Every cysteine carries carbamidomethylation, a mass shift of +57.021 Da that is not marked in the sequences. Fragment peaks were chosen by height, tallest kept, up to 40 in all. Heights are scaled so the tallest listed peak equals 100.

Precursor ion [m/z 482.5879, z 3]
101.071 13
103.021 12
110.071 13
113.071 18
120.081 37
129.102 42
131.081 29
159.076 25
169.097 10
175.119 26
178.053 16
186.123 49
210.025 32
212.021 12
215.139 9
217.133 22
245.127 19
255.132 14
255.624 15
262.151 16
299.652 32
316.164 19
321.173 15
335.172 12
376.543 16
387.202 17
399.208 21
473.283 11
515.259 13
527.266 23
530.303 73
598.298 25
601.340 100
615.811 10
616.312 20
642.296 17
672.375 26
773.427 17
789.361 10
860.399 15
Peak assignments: y1+ at 175.119; y4+ at 473.283; y5+ at 530.303; y6+ at 601.340; y7+ at 672.375; y8+ at 773.427; b2+ at 159.076; b6-H2O+ at 527.266; a2+ at 131.081; internal PFA at 316.164; internal PFAA at 387.202; internal PFAAQ at 515.259; internal PFAAQT at 616.312; immonium Q at 101.071; immonium F at 120.081
Rank 1: GTPFAAQTAAGNAIR - 0.99
Cleavages seen: 7 of 14 | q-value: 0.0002 | Protein: Small ribosomal subunit protein uS11c (rps11, P56802) | Protein positions: 67-81 | Organism: Arabidopsis thaliana | Measured neutral mass: 1444.742 Da | Residues whose order the peaks leave open: G1-T2, P3-Q7, N12-I14

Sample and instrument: Sample species: Arabidopsis thaliana. The peptides come from proteins digested with trypsin. Recorded on Q Exactive.